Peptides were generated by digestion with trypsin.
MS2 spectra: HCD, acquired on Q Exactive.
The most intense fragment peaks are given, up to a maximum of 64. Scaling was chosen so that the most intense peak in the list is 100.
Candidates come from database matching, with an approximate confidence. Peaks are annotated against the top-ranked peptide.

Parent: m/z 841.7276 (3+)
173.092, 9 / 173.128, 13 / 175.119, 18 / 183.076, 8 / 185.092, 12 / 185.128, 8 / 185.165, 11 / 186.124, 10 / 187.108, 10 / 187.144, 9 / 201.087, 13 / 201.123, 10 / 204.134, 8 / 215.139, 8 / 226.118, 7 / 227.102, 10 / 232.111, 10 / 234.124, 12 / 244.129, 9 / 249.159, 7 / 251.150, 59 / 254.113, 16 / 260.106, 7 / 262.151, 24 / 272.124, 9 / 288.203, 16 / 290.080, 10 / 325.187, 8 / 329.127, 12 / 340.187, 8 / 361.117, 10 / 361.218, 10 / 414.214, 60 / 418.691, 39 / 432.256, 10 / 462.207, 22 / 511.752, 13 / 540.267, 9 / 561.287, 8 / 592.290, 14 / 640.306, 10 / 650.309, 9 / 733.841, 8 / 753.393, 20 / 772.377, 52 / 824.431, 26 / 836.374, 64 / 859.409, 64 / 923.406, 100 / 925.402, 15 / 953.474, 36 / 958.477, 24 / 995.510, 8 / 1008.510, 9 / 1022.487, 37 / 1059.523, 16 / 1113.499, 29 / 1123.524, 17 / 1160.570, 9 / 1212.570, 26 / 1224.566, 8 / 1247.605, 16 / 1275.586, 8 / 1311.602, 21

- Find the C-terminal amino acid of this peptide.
  Residue: arginine (R).

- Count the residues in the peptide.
  22 residues in total.

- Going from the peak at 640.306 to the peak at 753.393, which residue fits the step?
  The spacing comes out at 113.087. That corresponds to leucine or isoleucine (L/I), residue mass 113.084.

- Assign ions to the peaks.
  175.119 [y1], 262.151 [y2], 361.218 [y3], 432.256 [y4], 592.290 [y5], 836.374 [y7], 418.691 [y7(2+)], 923.406 [y8], 462.207 [y8(2+)], 1123.524 [y10], 1224.566 [y11], 1311.602 [y12], 251.150 [b2], 414.214 [b3], 640.306 [b5], 753.393 [b6], 824.431 [b7], 953.474 [b8], 1113.499 [b9], 1212.570 [b10], 650.309 [b11(2+)], 772.377 [y7-CH4SO], 859.409 [y8-CH4SO], 958.477 [y9-CH4SO], 1059.523 [y10-CH4SO], 1160.570 [y11-CH4SO], 1247.605 [y12-CH4SO], 173.092 [int(AE-CO)], 173.128 [int(TV-CO)], 183.076 [int(AE-H2O)], 185.092 [int(SP)], 185.128 [int(LA)], 187.108 [int(VS)], 201.087 [int(AE)], 201.123 [int(TV)], 227.102 [int(PE)], 232.111 [int(C[Carbamidomethyl]V-CO)], 260.106 [int(C[Carbamidomethyl]V)], 290.080 [int(EC[Carbamidomethyl])], 340.187 [int(PEL)], 361.117 [int(AEC[Carbamidomethyl])], 540.267 [int(PELAE)]

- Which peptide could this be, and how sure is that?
  1. LHYPELAEC[Carbamidomethyl]VSTTVSPM[Oxidation]C[Carbamidomethyl]AVSR, very high, 99%

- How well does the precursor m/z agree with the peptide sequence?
  +0.2 ppm, based on a calculated m/z of 841.7274.

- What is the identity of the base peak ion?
  Peak at m/z 923.406, assigned y8: the last 8 residues (SPMCAVSR), charge 1+.

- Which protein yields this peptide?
  Iron hydrogenase 1 (RIL182_02332, A0AAQ2Z6R5), residues 285 to 306 (not unique: other genes encoding it, 1).